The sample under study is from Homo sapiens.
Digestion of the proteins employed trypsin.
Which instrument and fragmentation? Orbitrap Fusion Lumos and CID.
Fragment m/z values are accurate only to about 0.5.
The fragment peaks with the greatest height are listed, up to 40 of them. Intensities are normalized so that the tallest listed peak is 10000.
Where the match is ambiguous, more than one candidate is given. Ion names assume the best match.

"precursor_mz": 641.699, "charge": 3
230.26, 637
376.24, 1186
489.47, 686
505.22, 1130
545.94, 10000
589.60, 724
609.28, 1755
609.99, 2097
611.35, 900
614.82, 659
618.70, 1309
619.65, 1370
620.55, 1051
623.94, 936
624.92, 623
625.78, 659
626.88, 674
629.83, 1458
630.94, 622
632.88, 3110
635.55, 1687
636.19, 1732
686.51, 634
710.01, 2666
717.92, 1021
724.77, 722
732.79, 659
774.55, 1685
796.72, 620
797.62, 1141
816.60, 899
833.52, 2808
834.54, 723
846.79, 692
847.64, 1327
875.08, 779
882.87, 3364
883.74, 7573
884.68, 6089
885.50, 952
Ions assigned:
mz,ion
376.24,y_1 +K(tmt)
489.47,y_2 +I
833.52,y_5 +QSE
710.01,y_8^2+ +K(tmt)LD
505.22,b_2 +(tmt)-C(cam)D
545.94,b_5^2+ +K(tmt)LD
609.99,b_6^2+ +Q
717.92,b_8^2+ +SE
774.55,b_9^2+ +I
First choice: (tmt)-C(cam)DK(tmt)LDQSEIK(tmt) (prob. 0.99)
Modified residues: a TMT 6/10/11-plex tag on the N-terminus, carbamidomethylation on C1, a TMT 6/10/11-plex tag on K3 and a TMT 6/10/11-plex tag on K10 | Chemical formula: C74[13C]12H146N17[15N]3O26S | Intensity explained: 34% | Bonds covered: 5 of 9 | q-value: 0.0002 | Taxon: Homo sapiens | Measured neutral mass: 1922.075 Da